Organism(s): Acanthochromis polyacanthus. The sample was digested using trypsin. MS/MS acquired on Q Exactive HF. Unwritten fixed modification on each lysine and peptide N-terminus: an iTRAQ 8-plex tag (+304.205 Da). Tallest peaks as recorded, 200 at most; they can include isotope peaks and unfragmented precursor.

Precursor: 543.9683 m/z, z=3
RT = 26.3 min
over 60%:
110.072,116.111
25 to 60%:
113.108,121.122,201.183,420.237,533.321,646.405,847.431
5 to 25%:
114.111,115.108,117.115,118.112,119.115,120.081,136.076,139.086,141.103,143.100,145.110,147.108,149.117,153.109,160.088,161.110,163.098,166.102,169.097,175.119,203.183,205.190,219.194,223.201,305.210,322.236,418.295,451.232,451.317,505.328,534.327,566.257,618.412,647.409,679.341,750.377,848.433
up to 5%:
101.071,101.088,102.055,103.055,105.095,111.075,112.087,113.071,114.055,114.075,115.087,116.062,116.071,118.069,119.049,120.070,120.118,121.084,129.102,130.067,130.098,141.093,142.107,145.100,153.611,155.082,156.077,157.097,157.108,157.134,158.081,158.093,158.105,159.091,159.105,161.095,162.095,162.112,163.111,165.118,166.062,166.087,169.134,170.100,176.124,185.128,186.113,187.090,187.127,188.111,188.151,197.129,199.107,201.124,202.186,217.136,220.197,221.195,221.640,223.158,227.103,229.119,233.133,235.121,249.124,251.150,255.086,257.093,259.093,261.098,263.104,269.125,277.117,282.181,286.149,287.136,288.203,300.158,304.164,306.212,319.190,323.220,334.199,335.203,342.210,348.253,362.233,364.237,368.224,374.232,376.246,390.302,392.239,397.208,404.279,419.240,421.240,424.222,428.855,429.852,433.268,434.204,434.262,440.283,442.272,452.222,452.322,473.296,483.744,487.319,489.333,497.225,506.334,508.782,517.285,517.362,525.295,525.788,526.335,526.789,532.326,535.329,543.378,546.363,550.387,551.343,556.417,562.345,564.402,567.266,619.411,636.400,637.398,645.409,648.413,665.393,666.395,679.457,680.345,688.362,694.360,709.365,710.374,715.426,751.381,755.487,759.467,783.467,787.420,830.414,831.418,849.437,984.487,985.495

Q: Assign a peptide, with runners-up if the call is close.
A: DLLHPAIDFER
Match probability: 99%

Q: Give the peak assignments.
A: immonium E (102.06), immonium H (110.07), immonium H+i (111.08), immonium R-NH3 (112.09), reporter (113.11), reporter (114.11), reporter (115.11), reporter (116.11), reporter (117.12), reporter (118.11), reporter (119.12), reporter (120.12), reporter (121.12), internal PA-CO (141.10), internal PA-CO+i (142.11), y1-H2O (157.11), internal AI-CO (157.13), y1-NH3 (158.09), internal PA (169.10), internal PA+i (170.10), y1 (175.12), y1+i (176.12), internal AI (185.13), internal ID-CO (201.12), internal ID (229.12), internal HP (235.12), internal FE-CO (249.12), internal LH (251.15), internal DF (263.10), internal FE (277.12), internal PAI (282.18), y2-H2O (286.15), y2-NH3 (287.14), internal AID (300.16), y2 (304.16), whole tag (305.21), whole tag+i (306.21), internal LLH (364.24), b4^2 (392.24), internal PAID (397.21), internal LHPA (419.24), b1 (420.24), b1+i (421.24), y7^2 (424.22), y3-NH3 (434.20), y3 (451.23), y8-H2O^2 (483.74), a2 (505.33), a2+i (506.33), b2 (533.32), b2+i (534.33), b2+2i (535.33), y4 (566.26), y4+i (567.27), a3 (618.41), a3+i (619.41), b3 (646.41), b3+i (647.41), b3+2i (648.41), y5 (679.34), y5+i (680.35), y6 (750.38), y6+i (751.38), b4 (783.47), y7-NH3 (830.41), y7-NH3+i (831.42), y7 (847.43), y7+i (848.43), y7+2i (849.44), y8 (984.49), y8+i (985.50)

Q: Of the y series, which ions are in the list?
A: y1, y2, y3, y4, y5, y6, y7 and y8.

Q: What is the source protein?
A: 40S ribosomal protein S27 (A0A3Q1FCK4), residues 6 to 16.

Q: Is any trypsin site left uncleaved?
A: Zero missed sites.

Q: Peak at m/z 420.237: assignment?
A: Peak at m/z 420.237, assigned b1: the first residue (D), charge 1+.